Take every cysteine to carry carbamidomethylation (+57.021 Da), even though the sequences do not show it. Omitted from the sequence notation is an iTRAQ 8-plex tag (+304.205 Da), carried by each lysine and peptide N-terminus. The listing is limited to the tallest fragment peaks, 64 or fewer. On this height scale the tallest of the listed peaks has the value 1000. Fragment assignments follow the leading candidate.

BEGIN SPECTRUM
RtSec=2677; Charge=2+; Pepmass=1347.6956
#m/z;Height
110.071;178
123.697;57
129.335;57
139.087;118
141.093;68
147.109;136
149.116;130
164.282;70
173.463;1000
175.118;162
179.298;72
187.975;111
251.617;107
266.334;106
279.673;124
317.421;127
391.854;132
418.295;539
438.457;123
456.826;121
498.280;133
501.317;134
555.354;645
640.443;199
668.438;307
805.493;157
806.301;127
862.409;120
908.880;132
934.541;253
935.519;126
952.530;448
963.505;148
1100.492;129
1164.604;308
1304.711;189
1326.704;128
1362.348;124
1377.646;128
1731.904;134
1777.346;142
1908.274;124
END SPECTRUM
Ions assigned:
175.12 y1+ +R
498.28 y4+ +SHV
952.53 y8+
1164.60 y10+ +PD
418.30 b1+ +L
555.35 b2+ +H
668.44 b3+ +L
805.49 b4+ +H
934.54 b5+ +E
640.44 a3+
110.07 imm(H)
Candidates, best first:
- LHLHEWICHPDLQVNSHVR, 99%
Calculated mass: 2693.3916 Da; Mass error: -5.5 ppm; Bond coverage: 9 of 18; Neutral mass: 2693.377 Da; Stretches of unproven order: W6-H9, P10-D11, L12-N15, S16-V18

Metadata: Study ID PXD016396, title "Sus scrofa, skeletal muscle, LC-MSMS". Origin (species): Sus scrofa domesticus. Sample conditions: run type: fraction series; strain: Duroc x Landrace x Large White crossbred; material: longissimus dorsi skeletal muscle; multiplexed diets: control (1.31% lysine), lysine deficiency (0.83% lysine), lysine rescue, pooled reference; fraction: 10. Enzyme used for proteolysis: trypsin. Fragmentation by HCD; spectra measured on Orbitrap Fusion.